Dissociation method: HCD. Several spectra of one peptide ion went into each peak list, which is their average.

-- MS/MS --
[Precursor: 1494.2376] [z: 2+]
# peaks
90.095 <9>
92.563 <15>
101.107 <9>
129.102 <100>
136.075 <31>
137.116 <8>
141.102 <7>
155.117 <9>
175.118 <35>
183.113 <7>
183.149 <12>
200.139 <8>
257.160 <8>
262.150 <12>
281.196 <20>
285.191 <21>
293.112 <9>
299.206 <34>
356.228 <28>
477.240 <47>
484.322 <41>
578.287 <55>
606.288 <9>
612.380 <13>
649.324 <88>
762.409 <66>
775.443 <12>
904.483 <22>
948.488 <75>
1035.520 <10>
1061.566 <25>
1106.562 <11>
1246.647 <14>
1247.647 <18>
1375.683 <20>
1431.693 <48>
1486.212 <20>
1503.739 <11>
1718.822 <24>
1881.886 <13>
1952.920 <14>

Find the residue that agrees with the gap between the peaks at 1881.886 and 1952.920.
Between the peaks lies a gap of 71.034, matching alanine (A), for which the residue mass is 71.037.

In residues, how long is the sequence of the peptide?
Residues: 27.

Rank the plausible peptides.
KAVGKGAYEMAYSQQENALWLATSQSR, high

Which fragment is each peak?
101.11 -> a1 | 136.08 -> imm(Y) | 175.12 -> y1 | 183.11 -> b2-NH3 | 200.14 -> b2 | 257.16 -> internal-KGA | 262.15 -> y2 | 281.20 -> b3-H2O | 285.19 -> internal-VGK | 293.11 -> internal-YE | 299.21 -> b3 | 356.23 -> b4 | 477.24 -> y4 | 484.32 -> b5 | 578.29 -> y5 | 612.38 -> b7 | 649.32 -> y6 | 762.41 -> y7 | 775.44 -> b8 | 904.48 -> b9 | 948.49 -> y8 | 1035.52 -> b10 | 1061.57 -> y9 | 1106.56 -> b11 | 1246.65 -> y11 | 1247.65 -> y11 isotope | 1375.68 -> y12 | 1503.74 -> y13 | 1718.82 -> y15 | 1881.89 -> y16 | 1952.92 -> y17

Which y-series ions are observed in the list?
y1, y2, y4, y5, y6, y7, y8, y9, y11, y12, y13, y15, y16 and y17.

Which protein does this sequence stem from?
Uncharacterized protein YncE (yncE, P76116), residues 37 to 63.

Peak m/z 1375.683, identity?
m/z 1375.683 is identified as y12, representing the last 12 residues (ENALWLATSQSR), charge 1+.

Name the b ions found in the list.
b2, b3, b4, b5, b7, b8, b9, b10 and b11.